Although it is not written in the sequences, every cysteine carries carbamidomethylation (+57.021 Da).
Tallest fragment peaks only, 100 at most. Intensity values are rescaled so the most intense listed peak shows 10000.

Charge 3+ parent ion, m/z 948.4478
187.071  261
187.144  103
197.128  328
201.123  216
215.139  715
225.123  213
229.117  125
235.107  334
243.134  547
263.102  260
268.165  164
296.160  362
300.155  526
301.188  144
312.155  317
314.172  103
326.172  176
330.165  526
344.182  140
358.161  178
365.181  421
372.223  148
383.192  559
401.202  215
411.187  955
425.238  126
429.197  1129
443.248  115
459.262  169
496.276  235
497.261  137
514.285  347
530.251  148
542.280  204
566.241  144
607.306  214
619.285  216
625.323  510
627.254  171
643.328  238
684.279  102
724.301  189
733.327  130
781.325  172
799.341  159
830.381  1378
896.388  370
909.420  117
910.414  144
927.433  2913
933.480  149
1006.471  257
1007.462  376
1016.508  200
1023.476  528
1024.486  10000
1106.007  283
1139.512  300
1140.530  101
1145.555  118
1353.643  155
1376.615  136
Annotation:
235.107: a2
263.102: b2
459.262: y4
1016.508: y10
1106.007: y20 2+
1145.555: y11
1376.615: y13
Possible peptides:
* DFVSALPDKLDHECAEGGENLSVGQR (about even)
Measured neutral mass: 2842.322 Da

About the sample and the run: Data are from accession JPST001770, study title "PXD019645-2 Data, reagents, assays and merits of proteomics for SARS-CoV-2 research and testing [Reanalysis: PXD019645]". Enzyme: trypsin. Instrument of acquisition: Orbitrap Fusion Lumos.